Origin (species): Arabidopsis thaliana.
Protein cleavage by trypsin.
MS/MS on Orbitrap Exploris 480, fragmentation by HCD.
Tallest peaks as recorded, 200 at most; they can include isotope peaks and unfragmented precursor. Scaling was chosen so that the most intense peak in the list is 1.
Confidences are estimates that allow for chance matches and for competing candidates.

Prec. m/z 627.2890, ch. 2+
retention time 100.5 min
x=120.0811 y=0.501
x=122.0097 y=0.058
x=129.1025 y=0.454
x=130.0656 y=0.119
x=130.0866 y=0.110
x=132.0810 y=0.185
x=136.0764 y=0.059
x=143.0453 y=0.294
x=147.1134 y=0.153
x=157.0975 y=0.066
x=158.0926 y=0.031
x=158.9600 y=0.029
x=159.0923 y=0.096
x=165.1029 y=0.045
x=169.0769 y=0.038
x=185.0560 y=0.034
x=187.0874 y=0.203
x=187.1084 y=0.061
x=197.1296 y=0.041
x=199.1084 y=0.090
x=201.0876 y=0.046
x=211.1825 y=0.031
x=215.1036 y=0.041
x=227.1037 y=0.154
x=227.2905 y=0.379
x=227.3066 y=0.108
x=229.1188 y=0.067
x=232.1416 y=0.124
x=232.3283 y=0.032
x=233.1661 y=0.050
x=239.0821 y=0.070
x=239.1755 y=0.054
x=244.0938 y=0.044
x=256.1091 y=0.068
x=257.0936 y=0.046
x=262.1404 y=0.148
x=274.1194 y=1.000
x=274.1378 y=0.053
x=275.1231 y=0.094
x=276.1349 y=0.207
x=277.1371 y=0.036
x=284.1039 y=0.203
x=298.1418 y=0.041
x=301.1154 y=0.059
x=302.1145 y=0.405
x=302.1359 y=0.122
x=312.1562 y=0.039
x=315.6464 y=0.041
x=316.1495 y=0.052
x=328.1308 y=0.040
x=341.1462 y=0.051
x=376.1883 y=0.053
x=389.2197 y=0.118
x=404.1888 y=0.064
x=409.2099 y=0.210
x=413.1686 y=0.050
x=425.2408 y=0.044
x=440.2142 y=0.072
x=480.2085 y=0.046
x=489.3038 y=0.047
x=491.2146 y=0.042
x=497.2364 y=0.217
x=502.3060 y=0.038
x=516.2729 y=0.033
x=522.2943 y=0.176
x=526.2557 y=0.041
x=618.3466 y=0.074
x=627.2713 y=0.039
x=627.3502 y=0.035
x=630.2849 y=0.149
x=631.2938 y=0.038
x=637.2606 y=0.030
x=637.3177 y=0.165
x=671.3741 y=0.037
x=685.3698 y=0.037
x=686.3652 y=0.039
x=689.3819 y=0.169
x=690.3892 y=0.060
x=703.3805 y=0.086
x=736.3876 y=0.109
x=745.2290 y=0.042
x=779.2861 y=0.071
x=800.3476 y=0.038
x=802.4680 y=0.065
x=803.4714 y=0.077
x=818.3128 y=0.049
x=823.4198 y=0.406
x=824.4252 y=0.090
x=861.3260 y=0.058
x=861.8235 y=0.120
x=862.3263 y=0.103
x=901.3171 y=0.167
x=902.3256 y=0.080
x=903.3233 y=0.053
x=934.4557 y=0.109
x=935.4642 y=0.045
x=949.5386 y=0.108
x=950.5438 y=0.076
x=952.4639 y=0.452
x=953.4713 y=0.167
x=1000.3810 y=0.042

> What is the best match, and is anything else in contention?
DWESVDLFDK
Estimated confidence: 0.99

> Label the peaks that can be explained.
120.0811 immonium F | 129.1025 y1-H2O | 130.0866 y1-NH3 | 147.1134 y1 | 159.0923 immonium W | 187.1084 internal SV | 215.1036 internal VD | 229.1188 internal DL | 262.1404 y2 | 274.1194 a2 | 275.1231 a2 13C | 284.1039 b2-H2O | 298.1418 internal ESV-H2O | 302.1145 b2 | 302.1359 internal SVD | 316.1495 internal ESV | 376.1883 internal DLF | 409.2099 y3 | 491.2146 internal DLFD | 522.2943 y4 | 637.3177 y5 | 736.3876 y6 | 823.4198 y7 | 824.4252 y7 13C | 934.4557 y8-H2O | 935.4642 y8-H2O 13C | 952.4639 y8 | 953.4713 y8 13C